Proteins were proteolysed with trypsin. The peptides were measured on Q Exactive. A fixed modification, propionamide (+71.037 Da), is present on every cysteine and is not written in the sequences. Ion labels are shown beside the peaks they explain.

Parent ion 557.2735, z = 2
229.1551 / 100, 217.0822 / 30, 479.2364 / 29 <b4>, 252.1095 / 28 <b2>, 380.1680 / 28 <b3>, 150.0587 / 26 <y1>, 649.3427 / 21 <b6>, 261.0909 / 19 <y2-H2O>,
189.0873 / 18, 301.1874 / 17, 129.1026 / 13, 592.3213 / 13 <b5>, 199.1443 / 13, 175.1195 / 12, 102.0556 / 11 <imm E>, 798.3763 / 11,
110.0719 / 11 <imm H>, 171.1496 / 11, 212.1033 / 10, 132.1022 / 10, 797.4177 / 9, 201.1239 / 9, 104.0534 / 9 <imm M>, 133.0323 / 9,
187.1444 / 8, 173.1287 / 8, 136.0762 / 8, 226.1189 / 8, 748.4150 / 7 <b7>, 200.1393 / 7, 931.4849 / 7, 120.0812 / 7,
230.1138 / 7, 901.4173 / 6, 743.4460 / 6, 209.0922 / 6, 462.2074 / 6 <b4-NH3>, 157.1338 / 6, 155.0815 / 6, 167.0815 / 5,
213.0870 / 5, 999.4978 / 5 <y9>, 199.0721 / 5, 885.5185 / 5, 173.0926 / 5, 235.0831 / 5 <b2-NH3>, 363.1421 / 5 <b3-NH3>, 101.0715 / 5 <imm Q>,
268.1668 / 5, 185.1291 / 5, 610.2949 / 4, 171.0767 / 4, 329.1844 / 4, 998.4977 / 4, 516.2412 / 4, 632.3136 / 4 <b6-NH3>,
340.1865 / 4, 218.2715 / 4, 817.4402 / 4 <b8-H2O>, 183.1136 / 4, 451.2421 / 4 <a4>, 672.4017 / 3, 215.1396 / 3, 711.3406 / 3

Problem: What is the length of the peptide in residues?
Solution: It contains 10 residues.

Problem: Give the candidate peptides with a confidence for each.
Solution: NHQVIGVSEM (prob. 0.99)

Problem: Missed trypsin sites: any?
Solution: There are none.

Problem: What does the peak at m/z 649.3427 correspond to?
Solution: You are looking at b6 at m/z 649.3427, which corresponds to the first 6 residues (NHQVIG), charge 1+.